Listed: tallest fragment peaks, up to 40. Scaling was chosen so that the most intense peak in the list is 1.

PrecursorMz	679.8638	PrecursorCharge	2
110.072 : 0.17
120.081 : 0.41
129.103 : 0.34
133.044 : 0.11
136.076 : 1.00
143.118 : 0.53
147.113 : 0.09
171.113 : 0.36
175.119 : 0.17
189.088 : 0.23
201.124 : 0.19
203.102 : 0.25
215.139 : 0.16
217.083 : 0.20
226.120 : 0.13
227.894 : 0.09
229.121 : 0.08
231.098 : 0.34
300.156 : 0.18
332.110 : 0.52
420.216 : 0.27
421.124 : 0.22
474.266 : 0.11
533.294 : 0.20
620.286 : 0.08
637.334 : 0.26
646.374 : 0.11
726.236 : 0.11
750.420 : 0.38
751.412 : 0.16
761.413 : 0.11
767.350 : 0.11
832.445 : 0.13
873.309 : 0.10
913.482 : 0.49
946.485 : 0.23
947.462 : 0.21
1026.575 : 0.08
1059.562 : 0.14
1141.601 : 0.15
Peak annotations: y1 at 147.113, y4 at 420.216, y5 at 533.294, y6 at 646.374, y7 at 761.413, y8 at 832.445, y9 at 946.485, y10 at 1059.562, b2 at 171.113, b3 at 300.156, y1-H2O at 129.103, a2 at 143.118
Possible sequences:
- GLELNADILGTDK (99%)
Mods: none | Molecular formula: C58H99N15O22 | Precursor error: +3.0 ppm | Bonds covered: 9 of 12 | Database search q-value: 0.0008 | Protein match: Apolipoprotein B-100 (APOB, P04114) | Position in protein: 1623-1635 | Peptide ends: one end was not made by the enzyme | Order not shown by the fragments: G1-L2, G10-D12

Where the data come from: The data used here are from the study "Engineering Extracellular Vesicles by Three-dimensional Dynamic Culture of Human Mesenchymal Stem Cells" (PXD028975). The sample was taken from Homo sapiens. Sample details: strain: primary bone marrow mesenchymal stem cells; material: extracellular vesicles from conditioned medium; treatment: 3D dynamic aggregate culture; medium: alpha-MEM with 10% EV-depleted fetal bovine serum; extract: PEG precipitation, S-trap digest, high pH reversed-phase fractionation. Protease for the digest: trypsin. For these measurements the instrument was Q Exactive HF.